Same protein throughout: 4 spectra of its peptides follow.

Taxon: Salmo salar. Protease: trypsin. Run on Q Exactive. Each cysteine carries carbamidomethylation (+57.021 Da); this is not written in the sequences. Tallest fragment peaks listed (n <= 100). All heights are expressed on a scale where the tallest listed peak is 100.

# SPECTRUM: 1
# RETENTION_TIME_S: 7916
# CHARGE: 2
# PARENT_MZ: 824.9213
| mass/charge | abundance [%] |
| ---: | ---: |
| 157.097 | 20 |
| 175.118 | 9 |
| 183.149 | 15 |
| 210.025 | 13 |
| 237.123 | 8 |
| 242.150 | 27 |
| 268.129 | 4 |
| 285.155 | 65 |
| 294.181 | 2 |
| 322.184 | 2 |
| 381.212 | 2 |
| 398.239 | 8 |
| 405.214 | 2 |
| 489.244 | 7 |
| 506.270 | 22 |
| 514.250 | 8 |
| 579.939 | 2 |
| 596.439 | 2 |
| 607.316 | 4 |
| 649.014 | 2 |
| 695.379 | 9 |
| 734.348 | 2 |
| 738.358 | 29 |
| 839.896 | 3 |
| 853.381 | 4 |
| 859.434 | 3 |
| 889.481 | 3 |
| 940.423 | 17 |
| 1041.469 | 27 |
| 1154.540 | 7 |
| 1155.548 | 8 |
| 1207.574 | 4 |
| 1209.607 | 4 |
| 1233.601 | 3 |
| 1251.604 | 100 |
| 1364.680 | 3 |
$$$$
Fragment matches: 175.118 y1 +R, 322.184 y2 +F, 506.270 y4 +PS, 607.316 y5 +T, 738.358 y6 +M, 853.381 y7 +D, 940.423 y8 +S, 1041.469 y9 +T, 1154.540 y10 +I, 1251.604 y11 +P, 1364.680 y12 +L, 157.097 b1 +(carb)-I, 285.155 b2 +Q, 398.239 b3 +L, 489.244 y4-NH3, 1233.601 y11-H2O, 268.129 b2-NH3, 381.212 b3-NH3, 242.150 int QL, 514.250 int PITSD, 1155.548 y10 isotope
Candidates, best first:
1. (carb)-IQLPITSDMTPSFR (85%)
2. anything else (15%)

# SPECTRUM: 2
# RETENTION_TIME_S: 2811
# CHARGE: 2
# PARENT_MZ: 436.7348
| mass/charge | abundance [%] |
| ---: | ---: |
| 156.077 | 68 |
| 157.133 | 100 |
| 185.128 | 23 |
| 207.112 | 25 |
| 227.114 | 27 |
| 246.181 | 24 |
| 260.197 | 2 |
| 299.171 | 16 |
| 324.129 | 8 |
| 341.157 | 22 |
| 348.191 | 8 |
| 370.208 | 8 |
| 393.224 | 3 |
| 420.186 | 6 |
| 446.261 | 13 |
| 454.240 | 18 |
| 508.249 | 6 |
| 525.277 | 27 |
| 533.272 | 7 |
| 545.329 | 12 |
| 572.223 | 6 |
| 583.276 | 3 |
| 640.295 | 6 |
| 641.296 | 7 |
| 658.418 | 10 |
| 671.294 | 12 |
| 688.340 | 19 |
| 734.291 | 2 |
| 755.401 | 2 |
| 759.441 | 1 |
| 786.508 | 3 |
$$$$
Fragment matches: 156.077 y1 +H, 227.114 y2 +A, 341.157 y3 +N, 454.240 y4 +L, 525.277 y5 +A, 688.340 y6 +Y, 185.128 b2 +AI, 348.191 b3 +Y, 324.129 y3-NH3, 508.249 y5-NH3, 157.133 a2, 299.171 int ALN, 370.208 int ALNA
Candidates, best first:
1. AIYALNAH (99%)

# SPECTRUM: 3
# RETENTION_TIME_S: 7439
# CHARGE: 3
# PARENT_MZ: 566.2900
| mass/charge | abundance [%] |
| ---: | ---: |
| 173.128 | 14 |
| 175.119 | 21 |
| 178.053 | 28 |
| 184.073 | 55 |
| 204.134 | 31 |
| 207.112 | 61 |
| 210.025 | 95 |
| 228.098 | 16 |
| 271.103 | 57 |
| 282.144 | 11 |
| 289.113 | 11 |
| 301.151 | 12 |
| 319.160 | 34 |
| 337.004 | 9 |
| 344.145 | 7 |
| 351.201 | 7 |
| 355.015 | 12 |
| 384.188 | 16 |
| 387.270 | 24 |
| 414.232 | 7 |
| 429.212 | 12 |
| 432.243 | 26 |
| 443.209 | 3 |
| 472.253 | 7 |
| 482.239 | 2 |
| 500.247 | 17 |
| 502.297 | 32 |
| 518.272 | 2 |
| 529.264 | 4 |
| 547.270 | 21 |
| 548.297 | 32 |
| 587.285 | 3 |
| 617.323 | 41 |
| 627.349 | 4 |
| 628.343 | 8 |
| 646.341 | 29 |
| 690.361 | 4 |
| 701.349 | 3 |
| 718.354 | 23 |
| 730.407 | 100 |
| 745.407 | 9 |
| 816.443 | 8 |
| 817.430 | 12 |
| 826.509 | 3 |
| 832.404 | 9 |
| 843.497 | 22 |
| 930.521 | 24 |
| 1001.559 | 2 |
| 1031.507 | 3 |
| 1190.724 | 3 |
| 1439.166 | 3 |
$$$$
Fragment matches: 204.134 y2 +GK, 319.160 y3 +N(deam), 432.243 y4 +I, 547.270 y5 +D, 646.341 y6 +V, 745.407 y7 +V, 816.443 y8 +A, 429.212 b4, 301.151 y3-H2O, 414.232 y4-H2O, 529.264 y5-H2O, 207.112 a2, 282.144 int PPS, 344.145 int DIN(deam), 500.247 int PPSFA
Candidates, best first:
1. SFPPSFAFAVVDIN(deam)GK (98%)

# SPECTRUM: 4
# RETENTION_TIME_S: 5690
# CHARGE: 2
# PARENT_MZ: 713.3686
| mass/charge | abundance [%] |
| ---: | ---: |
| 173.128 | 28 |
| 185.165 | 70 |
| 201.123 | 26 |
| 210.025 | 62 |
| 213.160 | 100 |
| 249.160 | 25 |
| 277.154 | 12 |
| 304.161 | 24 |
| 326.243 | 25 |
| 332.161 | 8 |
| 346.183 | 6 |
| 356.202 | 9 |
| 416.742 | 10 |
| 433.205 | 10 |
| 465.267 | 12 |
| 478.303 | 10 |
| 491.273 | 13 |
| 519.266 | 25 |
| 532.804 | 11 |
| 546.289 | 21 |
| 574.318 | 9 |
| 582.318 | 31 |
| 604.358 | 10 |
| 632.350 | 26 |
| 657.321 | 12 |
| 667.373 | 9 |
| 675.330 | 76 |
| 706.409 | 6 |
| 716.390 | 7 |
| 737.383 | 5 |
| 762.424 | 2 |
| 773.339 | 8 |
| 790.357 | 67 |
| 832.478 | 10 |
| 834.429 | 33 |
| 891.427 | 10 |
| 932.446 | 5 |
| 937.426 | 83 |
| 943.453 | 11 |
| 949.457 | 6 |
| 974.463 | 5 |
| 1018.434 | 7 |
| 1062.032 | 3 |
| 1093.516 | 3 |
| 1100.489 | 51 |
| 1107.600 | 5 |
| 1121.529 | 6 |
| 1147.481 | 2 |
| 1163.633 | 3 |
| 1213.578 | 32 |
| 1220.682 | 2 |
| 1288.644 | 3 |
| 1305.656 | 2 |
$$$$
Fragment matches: 304.161 y2 +ER, 433.205 y3 +E, 546.289 y4 +I, 675.330 y5 +E, 790.357 y6 +N(deam), 937.426 y7 +F, 1100.489 y8 +Y, 1213.578 y9 +L, 213.160 b2 +VL, 326.243 b3 +L, 657.321 y5-H2O, 185.165 a2, 249.160 int LY-CO, 277.154 int LY
Candidates, best first:
1. VLLYFN(deam)EIEER (99%)

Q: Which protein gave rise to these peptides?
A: Complement C4 (LOC106573398, A0ABM3EVL7).